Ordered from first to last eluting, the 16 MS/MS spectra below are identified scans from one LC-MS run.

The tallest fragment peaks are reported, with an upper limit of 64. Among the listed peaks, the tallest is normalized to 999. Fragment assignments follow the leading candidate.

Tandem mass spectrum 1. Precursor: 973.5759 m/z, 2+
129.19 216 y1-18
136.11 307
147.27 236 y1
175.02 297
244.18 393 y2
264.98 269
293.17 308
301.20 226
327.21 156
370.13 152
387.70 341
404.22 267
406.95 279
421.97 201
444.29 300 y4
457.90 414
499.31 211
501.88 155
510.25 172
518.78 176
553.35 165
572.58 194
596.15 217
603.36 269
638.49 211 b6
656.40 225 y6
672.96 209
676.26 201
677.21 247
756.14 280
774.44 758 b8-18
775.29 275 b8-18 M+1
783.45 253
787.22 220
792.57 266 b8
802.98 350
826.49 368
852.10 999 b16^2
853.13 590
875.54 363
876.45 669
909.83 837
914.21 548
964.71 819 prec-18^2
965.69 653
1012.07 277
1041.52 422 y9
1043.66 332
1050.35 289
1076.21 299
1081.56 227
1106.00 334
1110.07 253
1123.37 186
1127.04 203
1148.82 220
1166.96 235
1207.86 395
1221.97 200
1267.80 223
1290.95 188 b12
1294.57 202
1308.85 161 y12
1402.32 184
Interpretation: LALPSRPGLEKKPDSLPK, 90%

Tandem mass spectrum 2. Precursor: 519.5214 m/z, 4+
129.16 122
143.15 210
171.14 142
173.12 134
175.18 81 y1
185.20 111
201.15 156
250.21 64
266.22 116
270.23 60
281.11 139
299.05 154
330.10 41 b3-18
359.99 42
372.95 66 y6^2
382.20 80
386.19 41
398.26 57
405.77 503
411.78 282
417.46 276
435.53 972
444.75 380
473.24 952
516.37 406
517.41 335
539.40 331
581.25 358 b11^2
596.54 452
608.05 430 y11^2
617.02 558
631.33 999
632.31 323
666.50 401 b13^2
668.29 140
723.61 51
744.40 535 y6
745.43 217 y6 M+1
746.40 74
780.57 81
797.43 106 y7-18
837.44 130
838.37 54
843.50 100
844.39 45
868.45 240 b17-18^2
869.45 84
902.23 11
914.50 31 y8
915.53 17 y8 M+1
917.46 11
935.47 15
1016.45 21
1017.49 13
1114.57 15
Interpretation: YSPPDCTPAQTVAVIIPFR, 90%

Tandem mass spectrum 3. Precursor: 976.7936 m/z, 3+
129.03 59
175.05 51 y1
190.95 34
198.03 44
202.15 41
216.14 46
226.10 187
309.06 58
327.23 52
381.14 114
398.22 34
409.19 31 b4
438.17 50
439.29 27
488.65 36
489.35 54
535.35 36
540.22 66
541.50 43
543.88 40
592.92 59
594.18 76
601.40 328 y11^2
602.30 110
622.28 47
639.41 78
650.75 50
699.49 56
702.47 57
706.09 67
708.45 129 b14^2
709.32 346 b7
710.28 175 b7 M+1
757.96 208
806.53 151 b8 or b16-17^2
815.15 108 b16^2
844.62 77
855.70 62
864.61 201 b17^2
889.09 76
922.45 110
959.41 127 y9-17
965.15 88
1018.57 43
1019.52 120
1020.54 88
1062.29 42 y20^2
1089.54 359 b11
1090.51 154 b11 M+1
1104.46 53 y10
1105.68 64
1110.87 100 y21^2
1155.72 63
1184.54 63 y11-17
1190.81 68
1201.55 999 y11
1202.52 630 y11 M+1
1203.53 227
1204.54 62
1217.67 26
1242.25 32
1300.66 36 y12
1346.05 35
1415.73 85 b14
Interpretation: ATVHGQDPPGEPTQVNVPQPCNSSNQAR, 90%

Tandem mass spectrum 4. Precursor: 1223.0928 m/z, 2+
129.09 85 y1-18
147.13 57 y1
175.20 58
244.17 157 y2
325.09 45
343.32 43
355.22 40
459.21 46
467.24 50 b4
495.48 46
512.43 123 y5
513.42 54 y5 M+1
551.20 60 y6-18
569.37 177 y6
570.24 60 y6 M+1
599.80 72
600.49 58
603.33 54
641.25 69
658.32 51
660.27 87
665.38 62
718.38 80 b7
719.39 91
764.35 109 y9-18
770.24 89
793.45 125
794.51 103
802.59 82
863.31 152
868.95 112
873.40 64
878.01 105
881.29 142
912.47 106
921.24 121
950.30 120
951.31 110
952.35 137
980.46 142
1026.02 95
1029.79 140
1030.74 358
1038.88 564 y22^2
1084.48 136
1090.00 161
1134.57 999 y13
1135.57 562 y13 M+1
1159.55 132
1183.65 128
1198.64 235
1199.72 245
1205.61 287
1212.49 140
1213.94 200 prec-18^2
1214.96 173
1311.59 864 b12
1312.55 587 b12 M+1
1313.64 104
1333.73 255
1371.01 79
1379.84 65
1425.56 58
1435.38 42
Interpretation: (-17.03)-QEEPPPGPQRPDPPASAAAGPGNPK, 90%

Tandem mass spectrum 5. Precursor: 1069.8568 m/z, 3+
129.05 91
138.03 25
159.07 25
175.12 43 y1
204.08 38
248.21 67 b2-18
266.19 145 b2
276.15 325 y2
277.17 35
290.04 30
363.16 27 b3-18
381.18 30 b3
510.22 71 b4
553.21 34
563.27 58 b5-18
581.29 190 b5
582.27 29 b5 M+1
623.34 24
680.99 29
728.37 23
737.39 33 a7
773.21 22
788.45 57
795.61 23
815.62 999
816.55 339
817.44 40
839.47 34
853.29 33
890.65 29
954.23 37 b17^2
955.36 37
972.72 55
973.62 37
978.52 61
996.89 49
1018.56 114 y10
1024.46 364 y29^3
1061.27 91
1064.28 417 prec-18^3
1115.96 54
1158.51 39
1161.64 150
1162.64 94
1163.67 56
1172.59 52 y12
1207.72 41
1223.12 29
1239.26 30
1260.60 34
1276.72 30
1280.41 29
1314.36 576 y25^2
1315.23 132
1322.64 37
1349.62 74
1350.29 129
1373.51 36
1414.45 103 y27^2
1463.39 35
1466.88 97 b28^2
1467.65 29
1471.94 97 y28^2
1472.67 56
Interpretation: HKDEAPSQELELQSSRAEGPGAEASVLDTR, 90%

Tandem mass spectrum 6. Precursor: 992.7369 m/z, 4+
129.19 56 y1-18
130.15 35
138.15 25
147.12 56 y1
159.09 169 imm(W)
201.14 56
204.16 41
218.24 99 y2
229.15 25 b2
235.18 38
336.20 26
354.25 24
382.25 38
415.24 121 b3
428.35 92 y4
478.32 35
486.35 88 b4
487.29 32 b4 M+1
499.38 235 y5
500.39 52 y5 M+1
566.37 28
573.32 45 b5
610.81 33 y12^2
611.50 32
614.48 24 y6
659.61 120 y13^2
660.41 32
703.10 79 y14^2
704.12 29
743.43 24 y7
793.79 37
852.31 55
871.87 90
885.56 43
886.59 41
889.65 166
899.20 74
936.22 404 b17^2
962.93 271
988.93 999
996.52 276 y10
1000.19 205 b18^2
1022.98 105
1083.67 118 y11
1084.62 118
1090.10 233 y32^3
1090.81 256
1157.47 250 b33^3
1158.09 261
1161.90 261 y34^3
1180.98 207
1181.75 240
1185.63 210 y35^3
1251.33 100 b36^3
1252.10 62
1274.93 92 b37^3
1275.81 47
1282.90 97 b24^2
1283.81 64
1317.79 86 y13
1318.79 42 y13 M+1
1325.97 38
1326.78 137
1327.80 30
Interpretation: DLWASKSDNEETLGRPAQPPNAGESPHSPGVEDAPIAK, 99%

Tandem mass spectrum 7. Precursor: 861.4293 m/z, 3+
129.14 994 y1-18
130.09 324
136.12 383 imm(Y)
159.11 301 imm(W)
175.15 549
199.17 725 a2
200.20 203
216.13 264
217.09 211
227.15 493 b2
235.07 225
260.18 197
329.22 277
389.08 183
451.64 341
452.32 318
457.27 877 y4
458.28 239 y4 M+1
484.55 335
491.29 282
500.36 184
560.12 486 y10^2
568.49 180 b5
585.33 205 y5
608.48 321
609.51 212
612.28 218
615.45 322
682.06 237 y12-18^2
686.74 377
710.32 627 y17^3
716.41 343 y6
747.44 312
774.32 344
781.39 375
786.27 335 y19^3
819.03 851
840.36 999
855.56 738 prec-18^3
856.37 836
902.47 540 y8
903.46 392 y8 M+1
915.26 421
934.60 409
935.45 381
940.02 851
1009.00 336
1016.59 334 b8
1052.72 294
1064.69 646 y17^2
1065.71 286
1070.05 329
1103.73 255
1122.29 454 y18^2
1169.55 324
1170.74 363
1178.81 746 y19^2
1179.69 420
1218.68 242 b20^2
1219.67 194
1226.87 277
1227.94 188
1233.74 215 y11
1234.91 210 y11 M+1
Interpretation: ILIDIREYWM(+15.99)DSEGEMKPGRK, 98%

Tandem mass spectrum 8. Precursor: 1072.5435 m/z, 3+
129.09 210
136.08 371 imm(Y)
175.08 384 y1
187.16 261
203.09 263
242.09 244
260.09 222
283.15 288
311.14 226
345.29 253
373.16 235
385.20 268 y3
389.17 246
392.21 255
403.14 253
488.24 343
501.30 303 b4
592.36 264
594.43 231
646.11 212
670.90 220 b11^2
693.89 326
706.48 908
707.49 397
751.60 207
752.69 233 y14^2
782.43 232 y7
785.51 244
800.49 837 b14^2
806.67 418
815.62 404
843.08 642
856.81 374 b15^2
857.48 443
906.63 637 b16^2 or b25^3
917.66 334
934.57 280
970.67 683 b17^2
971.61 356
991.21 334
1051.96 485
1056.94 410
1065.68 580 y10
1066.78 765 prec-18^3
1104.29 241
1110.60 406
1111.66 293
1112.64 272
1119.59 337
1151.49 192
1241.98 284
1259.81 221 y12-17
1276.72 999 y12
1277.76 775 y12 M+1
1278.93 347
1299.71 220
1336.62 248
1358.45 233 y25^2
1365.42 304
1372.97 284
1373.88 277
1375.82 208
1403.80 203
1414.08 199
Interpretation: SLYHPQSDHFQSDGIVQPNPSVLIGNPIR, 90%

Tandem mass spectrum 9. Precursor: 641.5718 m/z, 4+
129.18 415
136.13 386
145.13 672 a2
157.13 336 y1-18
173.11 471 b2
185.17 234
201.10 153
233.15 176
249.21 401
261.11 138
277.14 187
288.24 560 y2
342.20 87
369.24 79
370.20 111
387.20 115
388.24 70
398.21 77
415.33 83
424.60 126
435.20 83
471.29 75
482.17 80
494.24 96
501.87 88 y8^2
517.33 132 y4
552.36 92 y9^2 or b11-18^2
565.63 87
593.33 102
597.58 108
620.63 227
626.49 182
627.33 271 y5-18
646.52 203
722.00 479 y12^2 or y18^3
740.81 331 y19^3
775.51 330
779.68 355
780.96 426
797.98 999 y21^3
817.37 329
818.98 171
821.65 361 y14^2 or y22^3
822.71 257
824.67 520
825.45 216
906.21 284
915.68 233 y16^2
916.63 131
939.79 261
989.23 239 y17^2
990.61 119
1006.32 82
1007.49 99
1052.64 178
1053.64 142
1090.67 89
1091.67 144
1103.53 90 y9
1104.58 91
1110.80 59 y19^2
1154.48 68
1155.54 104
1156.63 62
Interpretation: TAGNGWFGMKAPELTDELKNDLR, 90%

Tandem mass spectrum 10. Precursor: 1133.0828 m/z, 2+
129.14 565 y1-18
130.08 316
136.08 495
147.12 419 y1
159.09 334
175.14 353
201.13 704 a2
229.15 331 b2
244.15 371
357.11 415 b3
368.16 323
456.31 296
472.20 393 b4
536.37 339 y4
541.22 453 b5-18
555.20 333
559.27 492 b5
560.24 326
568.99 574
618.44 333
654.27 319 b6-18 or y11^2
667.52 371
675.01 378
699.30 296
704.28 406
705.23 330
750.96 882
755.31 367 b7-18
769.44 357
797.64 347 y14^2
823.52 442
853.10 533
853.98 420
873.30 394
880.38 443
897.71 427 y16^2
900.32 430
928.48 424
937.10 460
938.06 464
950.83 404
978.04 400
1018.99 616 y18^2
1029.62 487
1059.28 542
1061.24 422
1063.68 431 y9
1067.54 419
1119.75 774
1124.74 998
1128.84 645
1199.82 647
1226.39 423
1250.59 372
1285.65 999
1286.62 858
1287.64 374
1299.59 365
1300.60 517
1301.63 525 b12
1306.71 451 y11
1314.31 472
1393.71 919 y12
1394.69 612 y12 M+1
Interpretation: DIQDSLTVSNEVQTAKEFIK, 99%

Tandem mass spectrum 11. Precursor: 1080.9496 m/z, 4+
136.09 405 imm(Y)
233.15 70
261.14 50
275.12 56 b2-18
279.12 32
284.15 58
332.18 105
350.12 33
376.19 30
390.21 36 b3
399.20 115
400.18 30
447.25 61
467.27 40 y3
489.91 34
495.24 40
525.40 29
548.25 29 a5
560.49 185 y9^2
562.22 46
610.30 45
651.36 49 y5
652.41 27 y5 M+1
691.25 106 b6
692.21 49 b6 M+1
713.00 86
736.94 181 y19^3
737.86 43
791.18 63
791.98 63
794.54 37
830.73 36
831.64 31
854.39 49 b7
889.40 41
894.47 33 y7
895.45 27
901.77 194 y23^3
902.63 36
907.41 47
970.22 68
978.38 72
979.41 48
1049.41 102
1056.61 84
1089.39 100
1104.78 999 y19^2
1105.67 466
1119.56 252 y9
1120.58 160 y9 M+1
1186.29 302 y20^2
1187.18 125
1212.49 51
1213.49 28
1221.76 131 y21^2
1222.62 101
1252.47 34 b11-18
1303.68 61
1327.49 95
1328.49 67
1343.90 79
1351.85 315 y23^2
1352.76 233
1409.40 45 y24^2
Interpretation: (+42.01)-SYPADDYESEAAYDPYAYPGDYDMHTGDPKQDLAYER, 90%

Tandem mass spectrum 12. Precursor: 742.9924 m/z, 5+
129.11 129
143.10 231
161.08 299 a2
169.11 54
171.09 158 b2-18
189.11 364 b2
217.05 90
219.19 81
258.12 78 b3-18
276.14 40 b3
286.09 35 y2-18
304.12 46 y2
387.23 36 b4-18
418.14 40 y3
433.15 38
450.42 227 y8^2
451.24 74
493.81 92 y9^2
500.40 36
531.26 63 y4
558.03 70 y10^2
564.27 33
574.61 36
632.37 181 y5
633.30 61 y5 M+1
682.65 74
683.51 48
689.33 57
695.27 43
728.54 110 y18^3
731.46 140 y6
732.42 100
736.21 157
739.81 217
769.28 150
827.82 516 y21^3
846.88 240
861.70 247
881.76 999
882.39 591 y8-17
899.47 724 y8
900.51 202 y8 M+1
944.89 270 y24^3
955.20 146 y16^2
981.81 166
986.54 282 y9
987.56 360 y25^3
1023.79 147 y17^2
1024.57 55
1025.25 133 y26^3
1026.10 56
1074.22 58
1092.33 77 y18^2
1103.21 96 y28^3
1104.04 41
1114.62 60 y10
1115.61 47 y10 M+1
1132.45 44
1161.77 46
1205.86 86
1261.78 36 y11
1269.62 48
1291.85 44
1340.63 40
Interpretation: STSESFIQHIVSLVHHVKEQYFKSPAVTLNER, 99%

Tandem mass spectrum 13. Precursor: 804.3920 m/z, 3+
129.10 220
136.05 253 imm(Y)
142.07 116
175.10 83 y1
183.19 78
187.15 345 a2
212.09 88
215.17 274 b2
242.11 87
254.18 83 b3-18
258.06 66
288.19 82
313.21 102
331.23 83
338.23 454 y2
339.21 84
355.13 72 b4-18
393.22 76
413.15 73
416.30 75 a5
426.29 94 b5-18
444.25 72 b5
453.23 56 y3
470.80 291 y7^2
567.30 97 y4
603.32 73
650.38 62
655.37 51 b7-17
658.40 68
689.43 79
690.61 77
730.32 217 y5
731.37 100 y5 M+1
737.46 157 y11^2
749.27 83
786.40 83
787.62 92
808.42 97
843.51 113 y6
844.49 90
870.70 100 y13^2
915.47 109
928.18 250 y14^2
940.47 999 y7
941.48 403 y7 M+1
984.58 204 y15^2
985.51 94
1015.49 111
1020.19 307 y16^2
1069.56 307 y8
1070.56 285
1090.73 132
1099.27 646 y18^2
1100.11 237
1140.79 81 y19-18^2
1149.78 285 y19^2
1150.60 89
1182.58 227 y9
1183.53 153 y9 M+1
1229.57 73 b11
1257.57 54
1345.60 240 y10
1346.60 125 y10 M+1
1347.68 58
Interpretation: LTGTAIDCYKYLEPLYNDYR, 99%

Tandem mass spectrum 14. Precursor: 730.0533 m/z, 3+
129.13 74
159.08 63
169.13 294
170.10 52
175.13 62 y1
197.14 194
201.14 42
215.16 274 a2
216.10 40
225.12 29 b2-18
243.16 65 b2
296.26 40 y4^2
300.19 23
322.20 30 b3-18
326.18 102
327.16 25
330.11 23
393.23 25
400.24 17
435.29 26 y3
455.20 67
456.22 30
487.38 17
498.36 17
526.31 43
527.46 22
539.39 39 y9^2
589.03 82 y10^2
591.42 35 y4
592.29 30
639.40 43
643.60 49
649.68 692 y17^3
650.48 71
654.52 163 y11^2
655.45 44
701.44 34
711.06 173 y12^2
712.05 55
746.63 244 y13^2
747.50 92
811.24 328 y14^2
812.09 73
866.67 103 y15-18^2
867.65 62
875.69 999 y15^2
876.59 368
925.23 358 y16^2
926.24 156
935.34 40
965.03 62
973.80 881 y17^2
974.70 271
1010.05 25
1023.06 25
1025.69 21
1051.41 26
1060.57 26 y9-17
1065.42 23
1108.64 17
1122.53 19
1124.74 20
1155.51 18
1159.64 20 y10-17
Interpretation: ELPVEEALMVNLGSDRFIR, 99%

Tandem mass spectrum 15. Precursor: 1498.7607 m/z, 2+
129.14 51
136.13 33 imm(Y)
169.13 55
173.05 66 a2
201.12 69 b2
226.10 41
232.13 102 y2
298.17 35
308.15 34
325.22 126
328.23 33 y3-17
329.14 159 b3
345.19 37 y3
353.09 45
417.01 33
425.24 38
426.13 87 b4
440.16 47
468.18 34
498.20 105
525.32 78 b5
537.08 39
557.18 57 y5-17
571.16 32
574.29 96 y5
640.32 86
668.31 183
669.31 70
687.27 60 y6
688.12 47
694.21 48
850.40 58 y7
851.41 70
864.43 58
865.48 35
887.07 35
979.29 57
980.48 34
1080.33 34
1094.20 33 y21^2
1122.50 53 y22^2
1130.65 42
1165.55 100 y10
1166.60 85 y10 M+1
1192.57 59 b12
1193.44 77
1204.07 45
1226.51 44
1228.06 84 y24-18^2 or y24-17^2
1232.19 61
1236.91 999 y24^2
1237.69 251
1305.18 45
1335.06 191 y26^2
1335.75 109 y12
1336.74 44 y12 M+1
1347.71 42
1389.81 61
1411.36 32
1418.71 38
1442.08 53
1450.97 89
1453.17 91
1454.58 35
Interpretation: TVQPVPMGPDGLPVDASAVSNNYIQTLGR, 99%

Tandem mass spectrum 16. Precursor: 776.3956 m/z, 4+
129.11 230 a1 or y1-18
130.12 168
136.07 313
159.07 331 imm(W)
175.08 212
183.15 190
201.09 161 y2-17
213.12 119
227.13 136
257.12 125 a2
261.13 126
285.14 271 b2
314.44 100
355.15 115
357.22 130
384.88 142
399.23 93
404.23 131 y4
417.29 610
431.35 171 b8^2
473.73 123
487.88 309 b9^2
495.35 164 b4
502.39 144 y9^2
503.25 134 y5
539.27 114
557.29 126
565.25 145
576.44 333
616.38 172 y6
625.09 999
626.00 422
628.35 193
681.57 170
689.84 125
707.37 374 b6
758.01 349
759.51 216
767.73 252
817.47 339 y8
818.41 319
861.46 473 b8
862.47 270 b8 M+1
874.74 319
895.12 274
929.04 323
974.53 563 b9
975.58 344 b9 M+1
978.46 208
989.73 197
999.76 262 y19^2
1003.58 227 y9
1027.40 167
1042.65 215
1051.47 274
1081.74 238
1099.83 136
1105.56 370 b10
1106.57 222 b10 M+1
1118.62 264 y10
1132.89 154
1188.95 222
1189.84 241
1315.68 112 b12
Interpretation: RQPIPDPGLMPLPDAASDLDWSNLVDAAK, 90%

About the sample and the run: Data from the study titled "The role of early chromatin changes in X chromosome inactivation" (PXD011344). Species sampled: Mus musculus. Conditions of this sample: strain: TX1072 female embryonic stem cell line or derived clone; material: embryonic stem cell nuclear extract; extract: anti-FLAG immunoprecipitation, on-bead digest. Proteins were cut into peptides with trypsin. The measurements used Orbitrap Fusion as the mass spectrometer and HCD for fragmentation. MS2 resolution: low (0.5 m/z tolerance).